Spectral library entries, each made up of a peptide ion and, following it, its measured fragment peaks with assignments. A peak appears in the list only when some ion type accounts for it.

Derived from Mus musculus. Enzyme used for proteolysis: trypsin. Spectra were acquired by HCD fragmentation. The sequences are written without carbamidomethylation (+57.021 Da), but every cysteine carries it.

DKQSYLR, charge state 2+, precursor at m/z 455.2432
84.081 42 K-NH3 immonium
86.097 36 L/I immonium
112.087 14 R-NH3 immonium
158.092 17 y1-NH3
175.119 100 y1
226.118 70 b2-H2O
244.129 33 b2
288.203 13 y2
324.676 14 y5-H2O(2+)
372.186 14 b3
389.216 16 y6-NH3(2+)
397.730 25 y6(2+)
538.300 51 y4
649.327 21 y5-NH3
666.358 74 y5
Confidence: secure, 99%